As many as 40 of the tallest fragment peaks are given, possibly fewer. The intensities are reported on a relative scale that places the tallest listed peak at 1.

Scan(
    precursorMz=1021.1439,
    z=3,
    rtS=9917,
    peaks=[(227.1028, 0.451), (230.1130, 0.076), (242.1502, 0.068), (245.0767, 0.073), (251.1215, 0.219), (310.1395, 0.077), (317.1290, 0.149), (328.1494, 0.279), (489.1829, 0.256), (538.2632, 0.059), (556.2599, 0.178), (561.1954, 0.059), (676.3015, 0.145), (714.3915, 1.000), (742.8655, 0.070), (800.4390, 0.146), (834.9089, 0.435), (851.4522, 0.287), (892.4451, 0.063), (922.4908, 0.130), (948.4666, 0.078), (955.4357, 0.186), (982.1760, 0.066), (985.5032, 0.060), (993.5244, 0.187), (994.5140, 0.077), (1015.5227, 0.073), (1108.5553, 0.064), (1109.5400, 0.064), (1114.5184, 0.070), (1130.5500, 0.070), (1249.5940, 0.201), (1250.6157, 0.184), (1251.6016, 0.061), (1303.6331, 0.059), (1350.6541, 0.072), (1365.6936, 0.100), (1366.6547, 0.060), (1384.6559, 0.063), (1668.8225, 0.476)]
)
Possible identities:
1) MFPETLDEGMQ[+0.9840]IPSTQFDAAHPTNVQR: tentative, 60%
2) MFPETLDEGMQIPSTQFDAAHPTNVQR as its M+1 isotope: speculative, 30%
Taxon: Homo sapiens | Precursor neutral mass: 3060.410 Da
Ion assignments, assuming the first: 714.3915 y6, 851.4522 y7 +H, 922.4908 y8 +A, 993.5244 y9 +A, 1108.5553 y10 +D, 742.8655 y13^2 +TQF, 1668.8225 y15 +PS, 834.9089 y15^2, 1114.5184 y20^2, 1366.6547 y12-NH3, 251.1215 a2, 227.1028 int. PE, 230.1130 int. TQ, 245.0767 int. DE, 310.1395 int. PET-H2O, 328.1494 int. PET, 556.2599 int. PETLD

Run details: The sample is from Homo sapiens. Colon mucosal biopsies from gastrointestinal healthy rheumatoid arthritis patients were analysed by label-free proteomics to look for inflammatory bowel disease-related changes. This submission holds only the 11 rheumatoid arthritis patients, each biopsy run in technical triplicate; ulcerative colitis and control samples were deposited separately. Conditions of this sample: material: colon mucosa biopsy; clinical group: rheumatoid arthritis, gastrointestinal healthy; method: label-free LC-MS/MS, Q Exactive Plus, positive DDA. Method used for fragmentation: HCD.